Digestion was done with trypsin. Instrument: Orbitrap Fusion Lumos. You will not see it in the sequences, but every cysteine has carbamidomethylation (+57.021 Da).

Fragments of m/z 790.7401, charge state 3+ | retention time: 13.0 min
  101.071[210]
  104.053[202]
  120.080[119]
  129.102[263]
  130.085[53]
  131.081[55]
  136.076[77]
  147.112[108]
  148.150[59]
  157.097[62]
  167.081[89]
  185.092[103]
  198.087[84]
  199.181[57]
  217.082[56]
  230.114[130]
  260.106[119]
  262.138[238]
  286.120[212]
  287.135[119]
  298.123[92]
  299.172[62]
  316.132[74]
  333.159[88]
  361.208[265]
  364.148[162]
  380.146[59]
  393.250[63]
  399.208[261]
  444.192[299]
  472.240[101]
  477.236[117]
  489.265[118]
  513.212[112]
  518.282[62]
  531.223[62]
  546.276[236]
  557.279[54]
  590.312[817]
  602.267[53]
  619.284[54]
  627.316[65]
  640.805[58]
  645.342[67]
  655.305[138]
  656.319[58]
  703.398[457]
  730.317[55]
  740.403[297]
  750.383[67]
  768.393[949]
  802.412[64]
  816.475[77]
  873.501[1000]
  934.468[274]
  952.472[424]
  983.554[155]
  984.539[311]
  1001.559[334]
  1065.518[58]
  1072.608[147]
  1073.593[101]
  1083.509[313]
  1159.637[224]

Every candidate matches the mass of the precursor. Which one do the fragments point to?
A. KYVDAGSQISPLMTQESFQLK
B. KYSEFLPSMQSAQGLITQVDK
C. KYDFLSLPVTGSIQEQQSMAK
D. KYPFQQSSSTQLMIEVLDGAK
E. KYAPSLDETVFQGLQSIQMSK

Answer: B

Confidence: very strong, 99%
Matched peaks: 873.501 is y8; 768.393 is b6; 590.312 is y5; 703.398 is y6; 952.472 is b8; 1001.559 is y9; 1083.509 is b9; 984.539 is y9-NH3; 444.192 is PSMQ internal; 934.468 is b8-H2O; 361.208 is y3; 129.102 is y1-H2O; 262.138 is y2; 1159.637 is y11; 101.071 is Imm-Q; 104.053 is Imm-M; 364.148 is SEF internal; 983.554 is y9-H2O; 1072.608 is y10; 655.305 is b5; 230.114 is TQ internal; 120.080 is Imm-F; 287.135 is QSA internal; 260.106 is MQ internal; 489.265 is y4; 477.236 is SEFL internal; 147.112 is y1; 185.092 is PS internal; 472.240 is y4-NH3; 298.123 is PSM-H2O internal; 167.081 is PS-H2O internal; 136.076 is Imm-Y; 816.475 is y7; 316.132 is PSM internal; 750.383 is b6-H2O; 627.316 is a5; 157.097 is PS-CO internal; 531.223 is PSMQS internal; 299.172 is QGL internal; 380.146 is YSE internal; 640.805 is b11-H2O^2+; 1065.518 is b9-H2O; 217.082 is SE internal; 130.085 is y1-NH3